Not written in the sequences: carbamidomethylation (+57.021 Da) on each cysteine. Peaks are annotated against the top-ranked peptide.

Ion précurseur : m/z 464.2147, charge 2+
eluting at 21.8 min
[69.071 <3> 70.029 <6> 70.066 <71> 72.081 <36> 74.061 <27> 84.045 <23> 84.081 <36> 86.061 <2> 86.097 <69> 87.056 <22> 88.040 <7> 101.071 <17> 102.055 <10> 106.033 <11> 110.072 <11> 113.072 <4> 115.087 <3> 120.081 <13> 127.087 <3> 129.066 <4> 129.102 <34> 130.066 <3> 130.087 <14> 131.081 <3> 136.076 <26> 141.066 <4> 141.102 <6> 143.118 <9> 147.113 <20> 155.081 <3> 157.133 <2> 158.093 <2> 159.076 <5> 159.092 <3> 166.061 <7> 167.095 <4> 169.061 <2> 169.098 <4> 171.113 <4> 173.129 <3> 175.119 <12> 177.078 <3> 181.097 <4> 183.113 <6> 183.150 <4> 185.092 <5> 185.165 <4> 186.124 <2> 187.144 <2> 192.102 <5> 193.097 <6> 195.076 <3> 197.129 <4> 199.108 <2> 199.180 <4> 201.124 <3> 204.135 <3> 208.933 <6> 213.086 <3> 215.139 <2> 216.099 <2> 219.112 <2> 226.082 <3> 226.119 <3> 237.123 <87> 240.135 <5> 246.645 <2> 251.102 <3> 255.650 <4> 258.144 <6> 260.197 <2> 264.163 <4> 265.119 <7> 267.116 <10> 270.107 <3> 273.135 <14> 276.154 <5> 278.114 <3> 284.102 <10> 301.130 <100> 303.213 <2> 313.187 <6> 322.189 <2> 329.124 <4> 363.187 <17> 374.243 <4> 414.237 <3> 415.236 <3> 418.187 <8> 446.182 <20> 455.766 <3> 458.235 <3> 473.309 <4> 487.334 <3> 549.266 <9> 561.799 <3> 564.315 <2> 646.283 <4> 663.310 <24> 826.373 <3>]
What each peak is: y1+ at 147.113; y2+ at 276.154; y3+ at 363.187; y4+ at 549.266; y5+ at 663.310; y6+ at 826.373; b2+ at 265.119; y1-H2O+ at 129.102; y1-NH3+ at 130.087; y2-H2O+ at 258.144; y5-NH3+ at 646.283; a1+ at 74.061; a2+ at 237.123; imm(E-H2O) at 84.045; imm(K-NH3) at 84.081; imm(N) at 87.056; imm(E) at 102.055; imm(Y) at 136.076; imm(W) at 159.092
Peptide call: TYNWSEK (confident, 99%)
Chemical formula: C42H58N10O14 | Calculated mass: 926.4134 Da | Precursor error: +1.6 ppm | Explained intensity: 37% | Backbone bonds with an ion: 6 of 6 | From protein: Ribosomal protein L37 (TGGT1_239330, A0A125YUV0) | Protein positions: 49-55 | Precursor neutral mass: 926.415 Da | Residues the ladder does not order: none

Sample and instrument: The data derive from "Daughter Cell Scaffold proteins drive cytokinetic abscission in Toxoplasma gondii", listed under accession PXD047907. Taxonomy: Toxoplasma gondii GT1. Tachyzoite lysates immunoprecipitated with anti-HA (Protein A beads); inputs urea/trypsin digested, IPs digested with iST kit (Trypsin/LysC); nanoLC C18 90 min gradient on Q Exactive HF, DDA top20 HCD. The sample was digested using trypsin.